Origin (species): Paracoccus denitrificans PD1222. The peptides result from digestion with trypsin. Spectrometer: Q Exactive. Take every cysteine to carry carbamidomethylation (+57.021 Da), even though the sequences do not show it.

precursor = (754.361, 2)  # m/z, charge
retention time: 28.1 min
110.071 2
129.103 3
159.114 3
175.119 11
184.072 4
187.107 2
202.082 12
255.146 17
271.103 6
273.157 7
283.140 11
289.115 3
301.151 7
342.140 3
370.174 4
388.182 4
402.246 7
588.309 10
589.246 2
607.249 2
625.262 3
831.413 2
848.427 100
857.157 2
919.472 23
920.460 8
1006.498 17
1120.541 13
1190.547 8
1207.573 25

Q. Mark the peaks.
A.
mz,ion
175.119,y1
402.246,y3
588.309,y5
848.427,y7
919.472,y8
1006.498,y9
1120.541,y10
1207.573,y11
202.082,b3
301.151,b4
388.182,b5
1190.547,y11-NH3
184.072,b3-H2O
283.140,b4-H2O
370.174,b5-H2O
273.157,a4
159.114,SV-CO internal
187.107,SV internal
271.103,SNS-H2O internal
289.115,SNS internal

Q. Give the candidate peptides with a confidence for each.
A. {"GGSVSNSAPYGENIR": 0.99}

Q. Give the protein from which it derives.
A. Ribulose-phosphate 3-epimerase (rpe, A1B565), residues 219 to 233.

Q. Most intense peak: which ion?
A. The ion at m/z 848.427 is y7, corresponding to the last 7 residues (PYGENIR), charge 1+.

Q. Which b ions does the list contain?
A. b3, b4 and b5.